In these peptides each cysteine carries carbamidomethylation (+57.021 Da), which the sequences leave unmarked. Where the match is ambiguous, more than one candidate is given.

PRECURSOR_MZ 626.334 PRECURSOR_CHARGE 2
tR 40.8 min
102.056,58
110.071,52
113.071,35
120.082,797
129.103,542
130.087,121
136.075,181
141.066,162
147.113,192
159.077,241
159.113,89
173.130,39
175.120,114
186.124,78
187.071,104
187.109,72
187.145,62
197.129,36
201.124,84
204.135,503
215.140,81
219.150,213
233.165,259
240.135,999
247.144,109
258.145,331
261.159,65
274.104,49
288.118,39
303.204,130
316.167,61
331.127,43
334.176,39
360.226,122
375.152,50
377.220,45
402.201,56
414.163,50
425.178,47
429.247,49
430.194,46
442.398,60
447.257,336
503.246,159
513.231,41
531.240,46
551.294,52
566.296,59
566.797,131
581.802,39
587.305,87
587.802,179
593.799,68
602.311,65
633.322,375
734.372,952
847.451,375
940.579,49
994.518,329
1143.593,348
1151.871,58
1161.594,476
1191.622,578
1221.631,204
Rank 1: ASVFITGESGVGK (0.99)
Molecular formula: C55H90N14O19
Share of listed intensity explained: 69%
Bond coverage: 10 of 12
Protein: Fused response regulator of ato opeon, in two-component system with AtoS: response regulator sigma54 interaction protein (atoC, A0A0B7GZQ0)
Order taken from the database: A1-S2, G7-E8
Fragment ions: Imm-E 102.056 | Imm-F 120.082 | y1-H2O 129.103 | y1-NH3 130.087 | b2-H2O 141.066 | y1 147.113 | b2 159.077 | y2-H2O 186.124 | internal GE 187.071 | y2-NH3 187.109 | internal IT-CO 187.145 | internal IT-H2O 197.129 | y2 204.135 | internal IT 215.140 | internal VF-CO 219.150 | internal FI-CO 233.165 | b3-H2O 240.135 | internal VF 247.144 | b3 258.145 | internal FI 261.159 | internal GES 274.104 | internal TGE 288.118 | y3 303.204 | internal SVF-H2O 316.167 | internal GESG 331.127 | internal SVF 334.176 | y4 360.226 | internal TGES 375.152 | y5-H2O 429.247 | y5 447.257 | y7 633.322 | y8 734.372 | y9 847.451 | y10 994.518

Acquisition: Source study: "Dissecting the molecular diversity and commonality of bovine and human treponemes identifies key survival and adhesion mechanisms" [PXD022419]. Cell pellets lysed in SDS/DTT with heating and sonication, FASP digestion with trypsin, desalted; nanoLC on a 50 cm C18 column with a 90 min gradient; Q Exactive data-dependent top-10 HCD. Recorded for this sample: material: cell pellet. The proteins underwent trypsin digestion. MS/MS acquired on Q Exactive.